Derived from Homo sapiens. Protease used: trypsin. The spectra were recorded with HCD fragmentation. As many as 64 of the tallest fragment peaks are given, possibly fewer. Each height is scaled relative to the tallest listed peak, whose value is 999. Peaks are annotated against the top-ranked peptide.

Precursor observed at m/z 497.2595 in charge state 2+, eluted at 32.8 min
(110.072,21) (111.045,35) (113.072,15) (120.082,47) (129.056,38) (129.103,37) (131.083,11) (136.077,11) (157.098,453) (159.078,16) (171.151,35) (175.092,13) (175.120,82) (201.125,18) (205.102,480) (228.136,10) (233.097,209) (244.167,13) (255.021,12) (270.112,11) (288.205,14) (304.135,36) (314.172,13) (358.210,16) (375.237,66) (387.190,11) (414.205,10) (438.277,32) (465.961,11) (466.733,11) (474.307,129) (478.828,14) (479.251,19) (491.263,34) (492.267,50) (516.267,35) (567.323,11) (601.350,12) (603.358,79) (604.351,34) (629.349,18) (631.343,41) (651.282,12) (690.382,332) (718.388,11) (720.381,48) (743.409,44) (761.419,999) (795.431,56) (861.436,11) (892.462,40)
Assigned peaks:
  175.12 y1
  288.21 y2
  375.24 y3
  474.31 y4
  690.38 y6
  761.42 y7
  892.46 y8
  233.10 b2
  304.14 b3
  358.21 y3-NH3
  743.41 y7-H2O
  205.10 a2
  131.08 internal-AS-CO
  159.08 internal-AS
  201.13 internal-SI
  387.19 internal-ASQ[Deamidated]V
Top hit: TMASQ[Deamidated]VSIR (firm, 99%)
Formula: C40H72N12O15S
Theoretical neutral mass: 992.4961 Da
From protein: Large ribosomal subunit protein mL45 (MRPL45, Q9BRJ2)
Position in protein: 115-123
Species: Homo sapiens
Order not shown by the fragments: S4-Q5